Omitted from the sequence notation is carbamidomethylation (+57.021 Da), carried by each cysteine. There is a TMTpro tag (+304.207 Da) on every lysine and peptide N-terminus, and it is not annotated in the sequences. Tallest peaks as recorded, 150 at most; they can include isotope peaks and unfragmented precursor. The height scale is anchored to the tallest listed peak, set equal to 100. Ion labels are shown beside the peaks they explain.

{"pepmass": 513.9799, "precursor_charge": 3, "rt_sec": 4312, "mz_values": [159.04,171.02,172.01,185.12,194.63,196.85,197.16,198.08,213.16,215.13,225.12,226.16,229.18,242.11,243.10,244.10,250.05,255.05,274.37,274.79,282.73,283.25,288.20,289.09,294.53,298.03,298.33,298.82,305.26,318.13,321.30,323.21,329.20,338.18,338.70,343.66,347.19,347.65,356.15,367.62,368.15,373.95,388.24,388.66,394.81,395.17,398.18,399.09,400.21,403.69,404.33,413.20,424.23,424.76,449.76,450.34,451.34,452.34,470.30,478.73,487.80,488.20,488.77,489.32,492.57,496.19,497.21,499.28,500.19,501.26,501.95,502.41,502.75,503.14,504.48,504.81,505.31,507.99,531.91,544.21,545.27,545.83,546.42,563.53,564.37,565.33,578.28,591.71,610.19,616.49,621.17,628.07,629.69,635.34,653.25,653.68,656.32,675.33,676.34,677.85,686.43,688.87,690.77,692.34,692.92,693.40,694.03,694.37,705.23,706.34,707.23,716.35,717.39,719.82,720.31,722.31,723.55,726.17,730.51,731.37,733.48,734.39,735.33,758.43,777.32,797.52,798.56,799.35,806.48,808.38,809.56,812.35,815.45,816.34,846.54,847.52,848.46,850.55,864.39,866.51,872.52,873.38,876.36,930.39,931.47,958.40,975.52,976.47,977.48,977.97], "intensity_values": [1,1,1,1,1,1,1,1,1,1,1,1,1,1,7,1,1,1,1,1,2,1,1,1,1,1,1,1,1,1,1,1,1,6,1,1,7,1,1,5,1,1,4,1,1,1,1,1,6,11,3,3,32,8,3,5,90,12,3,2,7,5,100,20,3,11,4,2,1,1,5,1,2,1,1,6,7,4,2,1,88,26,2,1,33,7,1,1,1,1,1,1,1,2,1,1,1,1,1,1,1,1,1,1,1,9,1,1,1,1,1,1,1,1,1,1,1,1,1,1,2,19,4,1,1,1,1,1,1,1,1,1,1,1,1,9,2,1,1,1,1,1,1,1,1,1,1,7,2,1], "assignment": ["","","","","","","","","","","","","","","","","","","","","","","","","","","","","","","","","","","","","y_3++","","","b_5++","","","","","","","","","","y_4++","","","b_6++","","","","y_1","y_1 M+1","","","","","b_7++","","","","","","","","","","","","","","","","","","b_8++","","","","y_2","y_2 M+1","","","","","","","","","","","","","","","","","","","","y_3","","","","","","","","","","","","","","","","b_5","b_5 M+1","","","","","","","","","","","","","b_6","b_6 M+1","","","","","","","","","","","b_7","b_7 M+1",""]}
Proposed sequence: SADGVLELK
Certainty: very high, 99%
Close rivals: none
Mods: only the fixed ones
Formula: C56[13C]14H120N12[15N]4O21
Calculated mass: 1538.9165 Da
Intensity explained: 66%
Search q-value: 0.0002
Protein's organism: Streptomyces formicae
Precursor neutral mass: 1538.918 Da
Order not shown by the fragments: S1-V5

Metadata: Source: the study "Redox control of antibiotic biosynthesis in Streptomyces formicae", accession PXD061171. The analysed material came from Streptomyces formicae. The protease used was trypsin. Peptides were fragmented with CID and the spectra were recorded on Orbitrap Eclipse. The fragment scans are low resolution (about ±0.5 m/z).